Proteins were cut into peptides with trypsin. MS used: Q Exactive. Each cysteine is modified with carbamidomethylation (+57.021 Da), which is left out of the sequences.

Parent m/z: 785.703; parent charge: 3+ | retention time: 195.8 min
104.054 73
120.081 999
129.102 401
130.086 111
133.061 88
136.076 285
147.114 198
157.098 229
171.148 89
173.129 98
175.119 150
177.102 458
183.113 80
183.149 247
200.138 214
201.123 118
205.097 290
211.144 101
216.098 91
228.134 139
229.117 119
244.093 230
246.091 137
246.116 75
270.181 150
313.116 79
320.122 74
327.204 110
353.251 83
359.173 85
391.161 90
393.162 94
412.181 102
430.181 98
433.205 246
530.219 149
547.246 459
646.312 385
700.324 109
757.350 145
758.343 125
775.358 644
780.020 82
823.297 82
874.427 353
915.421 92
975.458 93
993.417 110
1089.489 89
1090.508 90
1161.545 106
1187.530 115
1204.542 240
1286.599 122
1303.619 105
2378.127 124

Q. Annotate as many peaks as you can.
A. 147.11 [y1+], 433.21 [y4+], 547.25 [y5+], 646.31 [y6+], 775.36 [y7+], 874.43 [y8+], 975.46 [y9+], 1204.54 [y11+], 1303.62 [y12+], 205.10 [b2+], 320.12 [b3+], 129.10 [y1-H2O+], 130.09 [y1-NH3+], 530.22 [y5-NH3+], 757.35 [y7-H2O+], 758.34 [y7-NH3+], 1187.53 [y11-NH3+], 1286.60 [y12-NH3+], 823.30 [b7-NH3+], 177.10 [a2+], 780.02 [p-NH3+++], 173.13 [internal TV-CO], 183.11 [internal TV-H2O], 200.14 [internal NL-CO], 201.12 [internal TV], 216.10 [internal NT], 228.13 [internal NL], 229.12 [internal VE], 244.09 [internal DQ], 246.09 [internal MN], 327.20 [internal NLV], 359.17 [internal MNL], 391.16 [internal FDQ], 104.05 [Imm-M], 120.08 [Imm-F]

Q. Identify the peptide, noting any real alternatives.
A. GFDQFMNLVVDNTVEVNGNDK 0.99